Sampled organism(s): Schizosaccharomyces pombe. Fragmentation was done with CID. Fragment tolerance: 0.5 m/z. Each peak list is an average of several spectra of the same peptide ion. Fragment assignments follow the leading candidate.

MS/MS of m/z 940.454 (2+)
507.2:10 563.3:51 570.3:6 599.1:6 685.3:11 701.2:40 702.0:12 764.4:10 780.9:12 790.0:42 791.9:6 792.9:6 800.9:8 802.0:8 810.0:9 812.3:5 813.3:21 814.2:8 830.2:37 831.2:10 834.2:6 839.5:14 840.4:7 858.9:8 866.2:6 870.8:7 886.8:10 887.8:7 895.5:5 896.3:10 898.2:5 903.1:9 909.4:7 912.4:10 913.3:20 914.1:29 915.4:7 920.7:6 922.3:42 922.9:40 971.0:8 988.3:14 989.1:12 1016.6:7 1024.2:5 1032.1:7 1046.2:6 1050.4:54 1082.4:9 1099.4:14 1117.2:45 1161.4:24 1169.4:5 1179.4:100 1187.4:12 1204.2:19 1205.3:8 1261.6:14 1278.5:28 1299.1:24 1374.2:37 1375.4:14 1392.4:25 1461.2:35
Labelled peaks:
563.3	y5
1050.4	y10
1179.4	y11 +E
1278.5	y12 +V
1392.4	y13 +N
790.0	y14^2 +W
839.5	y15^2 +V
701.2	b6
830.2	b7 +E
988.3	b9 +TG
1117.2	b10 +E
1204.2	b11 +S
1161.4	y11-H2O
780.9	y14-H2O^2
812.3	b7-H2O
813.3	b7-NH3
913.3	b8-H2O
914.1	b8-NH3
1099.4	b10-H2O
1187.4	b11-NH3
814.2	b7-NH3 isotope
831.2	b7 isotope
1205.3	b11 isotope
ID: AMVWNVETGESLGSFPR 0.99
Calculated mass: 1878.8934 Da | Intensity explained: 57% | Source protein: Protein transport protein sec31 (sec31, O13637) | Residues: 285-301 | Protein's organism: Schizosaccharomyces pombe | Residues whose order the peaks leave open: A1-M2, T8-G9, G13-R17